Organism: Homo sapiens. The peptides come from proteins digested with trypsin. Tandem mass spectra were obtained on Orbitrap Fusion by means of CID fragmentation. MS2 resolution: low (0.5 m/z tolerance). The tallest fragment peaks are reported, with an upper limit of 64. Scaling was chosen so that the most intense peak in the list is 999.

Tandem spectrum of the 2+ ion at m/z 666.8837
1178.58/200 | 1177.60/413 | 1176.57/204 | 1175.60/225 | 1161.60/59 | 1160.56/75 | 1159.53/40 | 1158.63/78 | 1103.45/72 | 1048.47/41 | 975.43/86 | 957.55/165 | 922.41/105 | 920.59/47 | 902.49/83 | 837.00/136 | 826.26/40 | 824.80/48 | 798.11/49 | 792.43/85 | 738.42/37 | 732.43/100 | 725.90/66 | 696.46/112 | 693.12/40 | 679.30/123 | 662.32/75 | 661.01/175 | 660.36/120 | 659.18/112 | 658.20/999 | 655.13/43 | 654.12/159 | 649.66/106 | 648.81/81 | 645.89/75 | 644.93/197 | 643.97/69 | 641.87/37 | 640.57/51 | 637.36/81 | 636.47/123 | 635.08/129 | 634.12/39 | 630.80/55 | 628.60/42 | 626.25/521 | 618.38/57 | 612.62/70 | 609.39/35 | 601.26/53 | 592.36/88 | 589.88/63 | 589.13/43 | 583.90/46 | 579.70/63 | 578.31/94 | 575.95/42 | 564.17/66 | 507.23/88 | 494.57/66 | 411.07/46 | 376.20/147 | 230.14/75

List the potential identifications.
RQQQLTAMK(tmt)
Match probability: 0.99

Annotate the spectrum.
376.20 → y1
507.23 → y2
578.31 → y3
679.30 → y4
792.43 → y5
920.59 → y6
1048.47 → y7
1176.57 → y8
826.26 → b7
957.55 → b8
662.32 → y4-NH3
902.49 → y6-H2O
1158.63 → y8-H2O
738.42 → b6-NH3
626.25 → a5
658.20 → precursor-H2O^2